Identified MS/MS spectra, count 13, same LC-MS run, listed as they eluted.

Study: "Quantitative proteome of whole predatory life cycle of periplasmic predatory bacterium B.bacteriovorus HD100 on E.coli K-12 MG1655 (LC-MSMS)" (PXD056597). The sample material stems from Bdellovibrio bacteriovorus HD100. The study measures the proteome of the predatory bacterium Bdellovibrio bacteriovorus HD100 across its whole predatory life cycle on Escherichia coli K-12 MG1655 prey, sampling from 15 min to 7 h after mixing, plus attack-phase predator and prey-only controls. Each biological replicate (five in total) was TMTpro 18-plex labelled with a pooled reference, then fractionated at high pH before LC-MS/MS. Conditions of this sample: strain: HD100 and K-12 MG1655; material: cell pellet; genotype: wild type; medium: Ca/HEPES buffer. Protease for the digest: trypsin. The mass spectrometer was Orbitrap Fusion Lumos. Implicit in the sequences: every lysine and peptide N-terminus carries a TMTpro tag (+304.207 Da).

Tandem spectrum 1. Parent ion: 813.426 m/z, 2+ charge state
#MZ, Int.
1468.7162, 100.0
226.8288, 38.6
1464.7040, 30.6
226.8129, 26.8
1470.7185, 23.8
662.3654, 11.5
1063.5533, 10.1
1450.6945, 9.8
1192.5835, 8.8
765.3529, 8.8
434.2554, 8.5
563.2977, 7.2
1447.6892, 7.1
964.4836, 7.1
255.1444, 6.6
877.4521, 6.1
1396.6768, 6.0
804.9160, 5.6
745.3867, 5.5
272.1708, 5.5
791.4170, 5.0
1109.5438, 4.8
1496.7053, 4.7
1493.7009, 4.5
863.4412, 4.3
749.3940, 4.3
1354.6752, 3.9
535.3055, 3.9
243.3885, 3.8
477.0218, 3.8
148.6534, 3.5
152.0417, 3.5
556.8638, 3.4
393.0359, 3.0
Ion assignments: {"y2+": 272.1708, "y6+": 749.3940, "y7+": 863.4412, "y8+": 964.4836, "y9+": 1063.5533, "y10+": 1192.5835, "b1+": 434.2554, "b2+": 563.2977, "b3+": 662.3654, "b5+": 877.4521, "b9+": 1354.6752, "y2-NH3+": 255.1444, "b7-H2O+": 1109.5438, "a2+": 535.3055, "precursor-NH3++": 804.9160}
Putative IDs:
1) EEVTNYSVQPR	0.99
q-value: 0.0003
Protein match: Uncharacterized protein (Bd0997, Q6MP67)

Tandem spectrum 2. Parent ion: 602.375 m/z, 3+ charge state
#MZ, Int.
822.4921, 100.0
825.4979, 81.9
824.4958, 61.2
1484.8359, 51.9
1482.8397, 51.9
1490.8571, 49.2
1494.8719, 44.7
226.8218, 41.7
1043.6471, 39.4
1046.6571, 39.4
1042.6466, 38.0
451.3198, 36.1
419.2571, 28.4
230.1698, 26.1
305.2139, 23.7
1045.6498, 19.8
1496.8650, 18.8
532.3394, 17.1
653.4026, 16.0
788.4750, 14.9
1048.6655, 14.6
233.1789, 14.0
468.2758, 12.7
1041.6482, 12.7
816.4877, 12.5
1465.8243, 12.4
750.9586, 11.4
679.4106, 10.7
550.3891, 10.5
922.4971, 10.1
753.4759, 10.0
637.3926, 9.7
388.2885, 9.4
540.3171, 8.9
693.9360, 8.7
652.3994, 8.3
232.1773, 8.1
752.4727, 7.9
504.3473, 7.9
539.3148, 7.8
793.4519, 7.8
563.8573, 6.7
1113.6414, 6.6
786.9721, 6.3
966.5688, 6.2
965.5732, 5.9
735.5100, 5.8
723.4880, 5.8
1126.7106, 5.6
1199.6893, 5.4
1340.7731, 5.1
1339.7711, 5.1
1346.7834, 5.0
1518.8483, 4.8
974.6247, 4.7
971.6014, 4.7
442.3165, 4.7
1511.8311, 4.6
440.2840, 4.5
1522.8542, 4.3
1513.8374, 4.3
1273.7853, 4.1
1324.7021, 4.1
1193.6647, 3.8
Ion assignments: {"y1+": 451.3198, "y2++": 442.3165, "y4+": 1126.7106, "y4++": 563.8573, "y5+": 1273.7853, "y5++": 637.3926, "y6++": 693.9360, "b1+": 419.2571, "b2+": 532.3394, "b3+": 679.4106, "b4+": 793.4519, "b5+": 922.4971, "a2+": 504.3473, "tag ion": 305.2139}
Putative IDs:
1) NLFNEKK	0.90
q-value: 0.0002
Protein match: Molybdopterin oxidoreductase, iron-sulfur binding subunit (hmoA, Q6MML9)

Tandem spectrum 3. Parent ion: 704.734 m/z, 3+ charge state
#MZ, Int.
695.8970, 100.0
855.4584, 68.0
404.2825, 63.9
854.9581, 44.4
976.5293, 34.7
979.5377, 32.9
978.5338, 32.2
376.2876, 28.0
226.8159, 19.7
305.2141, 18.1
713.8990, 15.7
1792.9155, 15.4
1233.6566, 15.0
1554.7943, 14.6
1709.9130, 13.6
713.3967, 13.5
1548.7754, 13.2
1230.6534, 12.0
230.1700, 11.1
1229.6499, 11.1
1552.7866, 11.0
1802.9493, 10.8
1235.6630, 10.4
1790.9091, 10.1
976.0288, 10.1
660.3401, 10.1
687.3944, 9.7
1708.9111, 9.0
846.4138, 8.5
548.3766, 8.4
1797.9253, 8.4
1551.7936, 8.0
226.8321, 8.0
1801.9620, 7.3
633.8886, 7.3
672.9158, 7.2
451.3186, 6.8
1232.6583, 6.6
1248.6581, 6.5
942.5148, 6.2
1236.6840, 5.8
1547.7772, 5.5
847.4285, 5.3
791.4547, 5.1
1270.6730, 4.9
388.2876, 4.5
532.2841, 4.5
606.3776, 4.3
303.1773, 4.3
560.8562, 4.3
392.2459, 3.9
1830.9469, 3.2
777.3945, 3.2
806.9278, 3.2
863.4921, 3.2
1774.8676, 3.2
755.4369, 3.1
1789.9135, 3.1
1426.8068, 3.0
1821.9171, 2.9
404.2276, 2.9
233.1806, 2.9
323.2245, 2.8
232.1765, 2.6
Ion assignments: {"y2+": 303.1773, "y3+": 404.2276, "y4+": 532.2841, "y6+": 660.3401, "y7+": 846.4138, "y9++": 713.3967, "y12+": 1708.9111, "y12++": 854.9581, "b1+": 404.2825, "b4+": 687.3944, "b6++": 633.8886, "b8++": 755.4369, "a1+": 376.2876, "PADKF internal": 863.4921, "tag ion": 305.2141, "y9++ 13C": 713.8990, "y12++ 13C": 855.4584, "y12+ 13C": 1709.9130}
Putative IDs:
1) VPADKFWGAQTQR	0.99
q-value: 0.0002
Protein match: Fumarate hydratase class II (fumC, Q6MNE0)

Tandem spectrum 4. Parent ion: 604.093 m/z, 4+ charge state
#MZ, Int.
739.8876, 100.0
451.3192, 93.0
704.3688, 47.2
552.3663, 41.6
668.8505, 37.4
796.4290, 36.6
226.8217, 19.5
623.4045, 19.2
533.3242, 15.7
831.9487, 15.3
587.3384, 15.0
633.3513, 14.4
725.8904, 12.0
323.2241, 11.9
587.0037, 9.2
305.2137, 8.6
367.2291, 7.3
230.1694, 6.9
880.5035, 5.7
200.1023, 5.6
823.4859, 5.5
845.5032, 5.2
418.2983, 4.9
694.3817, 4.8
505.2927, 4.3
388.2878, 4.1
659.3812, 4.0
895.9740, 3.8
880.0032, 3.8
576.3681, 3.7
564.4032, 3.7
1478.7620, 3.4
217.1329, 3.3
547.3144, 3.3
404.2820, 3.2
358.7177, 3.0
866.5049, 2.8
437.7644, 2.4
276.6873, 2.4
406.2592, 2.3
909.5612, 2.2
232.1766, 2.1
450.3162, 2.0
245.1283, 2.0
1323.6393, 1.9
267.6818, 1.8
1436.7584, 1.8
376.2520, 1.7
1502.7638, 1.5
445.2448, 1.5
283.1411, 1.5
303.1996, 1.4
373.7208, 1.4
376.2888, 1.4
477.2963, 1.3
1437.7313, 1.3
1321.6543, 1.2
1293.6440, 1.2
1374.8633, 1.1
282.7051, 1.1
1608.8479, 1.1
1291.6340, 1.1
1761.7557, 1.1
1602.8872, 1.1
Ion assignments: {"y1+": 451.3192, "y2+": 552.3663, "y2++": 276.6873, "y3+": 623.4045, "b1+": 418.2983, "b4++": 437.7644, "b8++": 668.8505, "b9++": 704.3688, "b10+": 1478.7620, "b10++": 739.8876, "b11++": 796.4290, "b12++": 831.9487, "b13++": 895.9740, "y2-H2O++": 267.6818, "y3-H2O++": 303.1996, "y4-H2O++": 367.2291, "AQ internal": 200.1023, "tag ion": 305.2137}
Putative IDs:
1) LNWRPYSDAALAQATK	0.99
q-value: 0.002
Protein match: Thiol:disulfide interchange protein (dsbD, Q6MIB0)

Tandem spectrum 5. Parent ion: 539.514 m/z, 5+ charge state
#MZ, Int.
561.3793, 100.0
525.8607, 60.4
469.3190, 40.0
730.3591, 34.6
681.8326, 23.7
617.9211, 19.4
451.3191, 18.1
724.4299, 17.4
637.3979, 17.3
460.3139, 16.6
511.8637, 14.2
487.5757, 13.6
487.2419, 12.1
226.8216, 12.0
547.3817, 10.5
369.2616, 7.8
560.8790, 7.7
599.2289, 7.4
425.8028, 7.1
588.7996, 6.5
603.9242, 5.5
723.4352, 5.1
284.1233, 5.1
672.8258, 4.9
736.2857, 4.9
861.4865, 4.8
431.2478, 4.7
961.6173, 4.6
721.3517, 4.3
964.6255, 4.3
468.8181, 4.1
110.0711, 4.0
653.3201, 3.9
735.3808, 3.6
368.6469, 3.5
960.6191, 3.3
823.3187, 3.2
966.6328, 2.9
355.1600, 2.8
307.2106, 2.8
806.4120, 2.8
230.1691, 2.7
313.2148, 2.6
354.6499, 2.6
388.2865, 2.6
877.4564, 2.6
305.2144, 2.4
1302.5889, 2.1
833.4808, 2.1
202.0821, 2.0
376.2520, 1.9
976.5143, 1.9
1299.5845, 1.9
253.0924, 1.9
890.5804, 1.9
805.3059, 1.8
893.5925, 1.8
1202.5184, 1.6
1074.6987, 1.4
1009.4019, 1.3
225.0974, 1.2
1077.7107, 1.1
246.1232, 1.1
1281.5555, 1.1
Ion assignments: {"y1+": 451.3191, "y2+": 637.3979, "y3+": 724.4299, "y4+": 861.4865, "y4++": 431.2478, "y5+": 976.5143, "y7++": 588.7996, "y8++": 653.3201, "y9++": 681.8326, "y10++": 730.3591, "y10+++": 487.2419, "b1++": 369.2616, "b2++": 425.8028, "b3++": 469.3190, "b4++": 525.8607, "b5++": 561.3793, "b6++": 617.9211, "y9-H2O++": 672.8258, "y10-H2O++": 721.3517, "b3-H2O++": 460.3139, "HS internal": 225.0974, "DH internal": 253.0924, "PGE internal": 284.1233, "PGEA internal": 355.1600, "PGEAED internal": 599.2289, "imm H": 110.0711, "tag ion": 305.2144, "y10+++ 13C": 487.5757}
Putative IDs:
1) KISLALPGEAEDHSWK	0.99
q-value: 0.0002
Protein match: 30S ribosomal protein S1 (B9G79_12765, A0A1Z3NA98)

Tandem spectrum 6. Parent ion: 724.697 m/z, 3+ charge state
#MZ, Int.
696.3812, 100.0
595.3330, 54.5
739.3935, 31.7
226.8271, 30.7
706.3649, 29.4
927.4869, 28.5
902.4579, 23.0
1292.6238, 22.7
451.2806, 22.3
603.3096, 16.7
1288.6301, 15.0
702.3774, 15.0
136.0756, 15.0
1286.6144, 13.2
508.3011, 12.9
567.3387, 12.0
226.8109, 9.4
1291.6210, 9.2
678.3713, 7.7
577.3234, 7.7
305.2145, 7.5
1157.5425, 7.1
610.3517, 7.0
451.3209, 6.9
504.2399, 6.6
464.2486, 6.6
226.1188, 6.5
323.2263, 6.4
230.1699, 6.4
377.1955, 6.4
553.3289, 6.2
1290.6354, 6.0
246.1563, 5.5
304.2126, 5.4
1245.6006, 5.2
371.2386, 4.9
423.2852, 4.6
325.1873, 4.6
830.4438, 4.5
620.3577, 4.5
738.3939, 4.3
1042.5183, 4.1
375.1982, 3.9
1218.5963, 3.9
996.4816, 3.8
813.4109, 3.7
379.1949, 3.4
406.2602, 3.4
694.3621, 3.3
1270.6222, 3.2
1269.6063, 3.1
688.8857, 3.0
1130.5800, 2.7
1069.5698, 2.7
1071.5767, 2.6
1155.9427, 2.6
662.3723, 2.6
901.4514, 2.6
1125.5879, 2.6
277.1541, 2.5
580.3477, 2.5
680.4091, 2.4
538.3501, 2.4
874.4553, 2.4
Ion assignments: {"y2+": 246.1563, "y3+": 375.1982, "y4+": 504.2399, "y5+": 603.3096, "y6+": 702.3774, "y7+": 830.4438, "y8+": 927.4869, "y8++": 464.2486, "y9+": 1042.5183, "y10+": 1157.5425, "y11+": 1270.6222, "b1+": 406.2602, "b2+": 553.3289, "b3+": 610.3517, "b4+": 739.3935, "b5+": 902.4579, "b7+": 1130.5800, "b8+": 1245.6006, "y7-NH3+": 813.4109, "PQV internal": 325.1873, "imm Y": 136.0756, "tag ion": 305.2145}
Putative IDs:
1) TFGEYLDDPQVVEEAR	0.99
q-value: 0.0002
Protein match: AraC effector-binding domain-containing protein (Bd2765, Q6MJL0)

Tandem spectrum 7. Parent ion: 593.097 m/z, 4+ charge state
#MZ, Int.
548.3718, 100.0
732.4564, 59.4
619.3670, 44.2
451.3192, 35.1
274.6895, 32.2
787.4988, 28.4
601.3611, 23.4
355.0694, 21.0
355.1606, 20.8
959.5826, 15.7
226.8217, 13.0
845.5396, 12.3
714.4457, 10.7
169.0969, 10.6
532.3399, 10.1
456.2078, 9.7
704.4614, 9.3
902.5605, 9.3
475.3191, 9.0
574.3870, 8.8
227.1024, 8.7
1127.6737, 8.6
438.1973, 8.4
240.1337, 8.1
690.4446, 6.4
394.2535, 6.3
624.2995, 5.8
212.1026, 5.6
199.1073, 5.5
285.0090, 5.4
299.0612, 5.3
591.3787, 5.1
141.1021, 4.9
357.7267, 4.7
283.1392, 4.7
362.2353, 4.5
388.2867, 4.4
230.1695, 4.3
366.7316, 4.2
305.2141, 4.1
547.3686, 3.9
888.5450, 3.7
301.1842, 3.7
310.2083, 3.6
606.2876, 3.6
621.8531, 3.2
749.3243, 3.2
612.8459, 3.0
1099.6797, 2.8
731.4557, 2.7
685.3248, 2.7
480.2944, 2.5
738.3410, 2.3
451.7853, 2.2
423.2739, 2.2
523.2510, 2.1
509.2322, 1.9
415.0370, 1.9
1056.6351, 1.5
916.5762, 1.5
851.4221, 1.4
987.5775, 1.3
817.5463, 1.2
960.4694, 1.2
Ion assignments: {"y1+": 451.3192, "y2+": 548.3718, "y2++": 274.6895, "y3++": 310.2083, "y4+": 690.4446, "y5+": 787.4988, "y5++": 394.2535, "y6+": 888.5450, "y9++": 621.8531, "b1+": 362.2353, "b2+": 475.3191, "b3+": 532.3399, "b4+": 619.3670, "b5+": 732.4564, "b6+": 845.5396, "b7+": 902.5605, "b8+": 959.5826, "b9+": 1056.6351, "b10+": 1127.6737, "y9-H2O++": 612.8459, "b4-H2O+": 601.3611, "b5-H2O+": 714.4457, "a4+": 591.3787, "a5+": 704.4614, "a6+": 817.5463, "a10+": 1099.6797, "PA-CO internal": 141.1021, "PA internal": 169.0969, "TP internal": 199.1073, "GGP internal": 212.1026, "PE internal": 227.1024, "PAA internal": 240.1337, "GGPA internal": 283.1392, "PEQ internal": 355.1606, "PEQT internal": 456.2078, "PAPEQ internal": 523.2510, "PAPEQT internal": 624.2995, "tag ion": 305.2141}
Putative IDs:
1) GLGSLLGGPAPEQTPAAPK	0.99
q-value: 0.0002
Protein match: Chromosome partitioning protein (parB, Q6MGM0)

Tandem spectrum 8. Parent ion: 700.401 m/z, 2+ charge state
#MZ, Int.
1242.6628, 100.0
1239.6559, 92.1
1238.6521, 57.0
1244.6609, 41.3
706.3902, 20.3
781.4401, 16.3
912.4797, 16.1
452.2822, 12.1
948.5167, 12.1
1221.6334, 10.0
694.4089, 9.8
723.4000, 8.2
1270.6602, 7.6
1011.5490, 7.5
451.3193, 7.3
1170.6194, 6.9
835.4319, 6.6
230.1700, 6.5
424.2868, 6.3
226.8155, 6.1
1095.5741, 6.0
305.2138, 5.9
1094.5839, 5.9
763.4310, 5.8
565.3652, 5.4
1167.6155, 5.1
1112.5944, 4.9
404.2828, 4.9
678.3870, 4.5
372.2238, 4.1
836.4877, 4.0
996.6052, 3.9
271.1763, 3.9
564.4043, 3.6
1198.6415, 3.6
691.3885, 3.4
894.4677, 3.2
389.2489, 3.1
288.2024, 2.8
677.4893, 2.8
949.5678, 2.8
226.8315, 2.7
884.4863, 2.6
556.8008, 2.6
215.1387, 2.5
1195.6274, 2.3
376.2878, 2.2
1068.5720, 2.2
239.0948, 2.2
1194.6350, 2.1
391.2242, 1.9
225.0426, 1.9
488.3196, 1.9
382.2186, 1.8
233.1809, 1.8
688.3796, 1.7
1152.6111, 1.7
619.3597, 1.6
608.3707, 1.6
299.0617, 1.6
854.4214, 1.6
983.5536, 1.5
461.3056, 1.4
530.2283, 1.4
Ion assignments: {"y2+": 288.2024, "y3+": 389.2489, "y4+": 488.3196, "y5+": 619.3597, "y6+": 706.3902, "y7+": 835.4319, "y8+": 948.5167, "b1+": 452.2822, "b2+": 565.3652, "b3+": 694.4089, "b4+": 781.4401, "b5+": 912.4797, "b6+": 1011.5490, "b7+": 1112.5944, "y2-NH3+": 271.1763, "y3-NH3+": 372.2238, "y6-H2O+": 688.3796, "b4-H2O+": 763.4310, "b5-H2O+": 894.4677, "b7-H2O+": 1094.5839, "a1+": 424.2868, "a5+": 884.4863, "a6+": 983.5536, "precursor-H2O++": 691.3885, "tag ion": 305.2138}
Putative IDs:
1) FIESMVTIR	0.99
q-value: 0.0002
Protein match: Glycine dehydrogenase (decarboxylating) (gcvP, Q6MPZ6)
Likely also present: VGFDILK, 2+, precursor 700.44. Ions: y1+ 451.3193, b2+ 461.3056, y2+ 564.4043, b3+ 608.3707, y3+ 677.4893, b4+ 723.4000, b5+ 836.4877, b6+ 949.5678, y6+ 996.6052

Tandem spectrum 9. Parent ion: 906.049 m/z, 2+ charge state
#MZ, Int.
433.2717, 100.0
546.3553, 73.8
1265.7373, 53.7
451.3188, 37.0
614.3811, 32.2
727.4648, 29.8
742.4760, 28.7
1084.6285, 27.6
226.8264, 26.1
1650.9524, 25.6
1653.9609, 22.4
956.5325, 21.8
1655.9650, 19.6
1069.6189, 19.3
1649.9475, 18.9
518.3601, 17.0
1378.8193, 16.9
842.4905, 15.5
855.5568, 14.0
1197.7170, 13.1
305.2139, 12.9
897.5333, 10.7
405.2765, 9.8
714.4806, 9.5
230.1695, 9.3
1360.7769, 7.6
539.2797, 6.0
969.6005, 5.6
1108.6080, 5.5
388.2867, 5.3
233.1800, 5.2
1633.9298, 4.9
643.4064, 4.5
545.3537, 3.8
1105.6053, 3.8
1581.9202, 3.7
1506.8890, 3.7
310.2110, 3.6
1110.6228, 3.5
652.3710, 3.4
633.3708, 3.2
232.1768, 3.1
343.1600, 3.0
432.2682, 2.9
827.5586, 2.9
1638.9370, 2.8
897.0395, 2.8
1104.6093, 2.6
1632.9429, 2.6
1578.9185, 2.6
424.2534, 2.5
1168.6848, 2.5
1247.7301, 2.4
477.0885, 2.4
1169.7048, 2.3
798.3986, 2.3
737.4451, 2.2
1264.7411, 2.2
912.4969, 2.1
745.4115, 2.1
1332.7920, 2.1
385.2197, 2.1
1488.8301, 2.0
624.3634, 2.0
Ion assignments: {"y1+": 451.3188, "y2+": 614.3811, "y3+": 727.4648, "y4+": 842.4905, "y5+": 956.5325, "y6+": 1069.6189, "y7+": 1168.6848, "y8+": 1265.7373, "y8++": 633.3708, "y9+": 1378.8193, "b1+": 433.2717, "b2+": 546.3553, "b3+": 643.4064, "b4+": 742.4760, "b5+": 855.5568, "b6+": 969.6005, "b7+": 1084.6285, "b8+": 1197.7170, "b9+": 1360.7769, "y8-H2O+": 1247.7301, "y8-H2O++": 624.3634, "a1+": 405.2765, "a2+": 518.3601, "a4+": 714.4806, "a5+": 827.5586, "precursor-H2O++": 897.0395, "precursor-NH3++": 897.5333, "LPV internal": 310.2110, "LND internal": 343.1600, "PVLN internal": 424.2534, "PVLND internal": 539.2797, "tag ion": 305.2139}
Putative IDs:
1) QLPVLNDLYK	0.99
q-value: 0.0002
Protein match: Penicillin-binding protein (Bd2460, Q6MKD9)

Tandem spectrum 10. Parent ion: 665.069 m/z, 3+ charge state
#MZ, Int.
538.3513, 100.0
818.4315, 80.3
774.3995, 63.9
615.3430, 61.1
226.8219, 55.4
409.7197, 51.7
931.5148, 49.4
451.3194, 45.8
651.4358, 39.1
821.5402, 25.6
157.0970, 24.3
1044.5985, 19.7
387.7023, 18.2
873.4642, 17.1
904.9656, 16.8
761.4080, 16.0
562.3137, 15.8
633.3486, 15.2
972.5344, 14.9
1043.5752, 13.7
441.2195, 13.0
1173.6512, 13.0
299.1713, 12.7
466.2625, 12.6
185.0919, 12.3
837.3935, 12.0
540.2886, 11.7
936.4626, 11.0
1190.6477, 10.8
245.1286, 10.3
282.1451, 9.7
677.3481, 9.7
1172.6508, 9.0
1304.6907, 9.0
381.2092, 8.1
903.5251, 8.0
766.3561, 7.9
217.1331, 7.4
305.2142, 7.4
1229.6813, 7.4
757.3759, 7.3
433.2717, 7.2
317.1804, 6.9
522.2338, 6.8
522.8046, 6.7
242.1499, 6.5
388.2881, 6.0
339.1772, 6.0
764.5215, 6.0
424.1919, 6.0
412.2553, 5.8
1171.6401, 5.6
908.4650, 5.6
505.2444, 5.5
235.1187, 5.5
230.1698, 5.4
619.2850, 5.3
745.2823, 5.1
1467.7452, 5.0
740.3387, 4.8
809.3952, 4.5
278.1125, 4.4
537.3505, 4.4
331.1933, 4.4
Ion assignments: {"y1+": 451.3194, "y2+": 538.3513, "y3+": 651.4358, "y4+": 764.5215, "y5+": 821.5402, "b1+": 433.2717, "b2+": 562.3137, "b3+": 633.3486, "b4+": 761.4080, "b5+": 818.4315, "b6+": 931.5148, "b7+": 1044.5985, "b8+": 1172.6508, "b9+": 1229.6813, "b3-H2O+": 615.3430, "a6+": 903.5251, "LQ internal": 242.1499, "QGL internal": 299.1713, "QGLL internal": 412.2553, "tag ion": 305.2142, "b8+ 13C": 1173.6512}
Putative IDs:
1) QEAQGLLQGLISK	0.99
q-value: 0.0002
Protein match: Peptidase C45 hydrolase domain-containing protein (Bd1988, Q6MLL9)

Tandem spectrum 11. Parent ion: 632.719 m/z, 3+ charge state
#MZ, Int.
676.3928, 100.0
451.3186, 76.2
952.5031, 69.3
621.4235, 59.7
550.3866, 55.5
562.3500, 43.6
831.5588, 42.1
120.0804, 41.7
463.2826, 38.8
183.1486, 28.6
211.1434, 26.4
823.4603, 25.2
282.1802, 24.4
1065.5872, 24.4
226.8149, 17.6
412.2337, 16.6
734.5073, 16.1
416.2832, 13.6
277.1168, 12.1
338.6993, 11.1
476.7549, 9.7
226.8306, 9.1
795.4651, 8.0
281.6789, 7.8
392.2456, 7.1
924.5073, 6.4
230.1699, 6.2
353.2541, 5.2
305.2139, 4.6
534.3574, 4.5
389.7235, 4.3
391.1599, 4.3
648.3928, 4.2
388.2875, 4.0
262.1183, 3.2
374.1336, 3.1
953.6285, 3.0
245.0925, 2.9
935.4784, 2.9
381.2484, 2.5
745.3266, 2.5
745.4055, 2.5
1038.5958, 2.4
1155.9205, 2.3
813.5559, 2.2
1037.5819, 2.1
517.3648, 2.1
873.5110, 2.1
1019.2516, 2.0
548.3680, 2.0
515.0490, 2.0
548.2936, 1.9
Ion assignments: {"y1+": 451.3186, "y2+": 550.3866, "y3+": 621.4235, "y4+": 734.5073, "y5+": 831.5588, "y5++": 416.2832, "b1+": 392.2456, "b2+": 463.2826, "b3+": 562.3500, "b4+": 676.3928, "b5+": 823.4603, "b6+": 952.5031, "b7+": 1065.5872, "b6-NH3+": 935.4784, "a3+": 534.3574, "a5+": 795.4651, "a6+": 924.5073, "LP-CO internal": 183.1486, "LP internal": 211.1434, "NF internal": 262.1183, "FE internal": 277.1168, "PLA internal": 282.1802, "PLAV internal": 381.2484, "NFE internal": 391.1599, "imm F": 120.0804, "tag ion": 305.2139}
Putative IDs:
1) SAVNFELPLAVK	0.99
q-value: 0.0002
Protein match: tRNA-cytidine(32) 2-sulfurtransferase (ttcA, Q6MLE7)

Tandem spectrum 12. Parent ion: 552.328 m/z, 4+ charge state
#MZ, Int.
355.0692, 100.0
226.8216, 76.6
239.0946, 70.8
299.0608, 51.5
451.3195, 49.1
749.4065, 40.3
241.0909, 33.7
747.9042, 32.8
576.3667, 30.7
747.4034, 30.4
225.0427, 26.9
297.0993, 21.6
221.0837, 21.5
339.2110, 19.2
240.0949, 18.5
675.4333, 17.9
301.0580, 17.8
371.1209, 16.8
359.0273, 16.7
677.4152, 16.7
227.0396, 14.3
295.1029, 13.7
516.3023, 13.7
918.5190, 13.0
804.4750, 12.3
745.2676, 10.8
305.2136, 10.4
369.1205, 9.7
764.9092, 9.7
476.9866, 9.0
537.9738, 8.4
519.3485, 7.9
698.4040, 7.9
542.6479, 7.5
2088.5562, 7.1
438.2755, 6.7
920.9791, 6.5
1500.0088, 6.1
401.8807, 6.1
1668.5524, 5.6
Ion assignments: {"y1+": 451.3195, "y3+": 677.4152, "y3++": 339.2110, "b2+": 519.3485, "b3+": 576.3667, "b4+": 675.4333, "b5+": 804.4750, "b6+": 918.5190, "tag ion": 305.2136}
Putative IDs:
1) LTGVENLLAISNPEK	0.99
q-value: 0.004
Protein match: Uncharacterized protein (Bd2369, Q6MKL9)

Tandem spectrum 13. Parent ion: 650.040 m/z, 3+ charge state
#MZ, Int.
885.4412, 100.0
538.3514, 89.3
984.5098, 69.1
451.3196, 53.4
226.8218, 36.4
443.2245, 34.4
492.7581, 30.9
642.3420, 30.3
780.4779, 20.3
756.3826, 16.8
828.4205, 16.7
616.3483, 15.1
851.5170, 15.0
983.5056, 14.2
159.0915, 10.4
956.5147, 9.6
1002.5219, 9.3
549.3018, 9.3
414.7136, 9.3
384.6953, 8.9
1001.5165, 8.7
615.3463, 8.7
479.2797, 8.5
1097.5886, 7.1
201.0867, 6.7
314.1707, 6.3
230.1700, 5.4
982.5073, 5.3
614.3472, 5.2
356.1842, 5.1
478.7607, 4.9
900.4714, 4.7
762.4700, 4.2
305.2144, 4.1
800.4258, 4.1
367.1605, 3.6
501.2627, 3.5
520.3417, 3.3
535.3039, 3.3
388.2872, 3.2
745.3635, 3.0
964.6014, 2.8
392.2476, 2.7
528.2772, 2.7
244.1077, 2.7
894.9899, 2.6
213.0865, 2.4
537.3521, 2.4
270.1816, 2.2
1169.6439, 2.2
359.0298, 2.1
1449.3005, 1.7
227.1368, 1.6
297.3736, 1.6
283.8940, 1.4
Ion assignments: {"y1+": 451.3196, "y2+": 538.3514, "y4+": 780.4779, "y5+": 851.5170, "y6+": 964.6014, "b1+": 392.2476, "b2+": 479.2797, "b3+": 642.3420, "b4+": 828.4205, "b5+": 885.4412, "b6+": 984.5098, "b7+": 1097.5886, "y2-H2O+": 520.3417, "y4-H2O+": 762.4700, "a3+": 614.3472, "a4+": 800.4258, "a6+": 956.5147, "AE internal": 201.0867, "WG internal": 244.1077, "GVL internal": 270.1816, "LAE internal": 314.1707, "imm W": 159.0915, "tag ion": 305.2144}
Putative IDs:
1) SSYWGVLAELSK	0.99
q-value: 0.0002
Protein match: DNA topoisomerase 1 (topA, Q6MP96)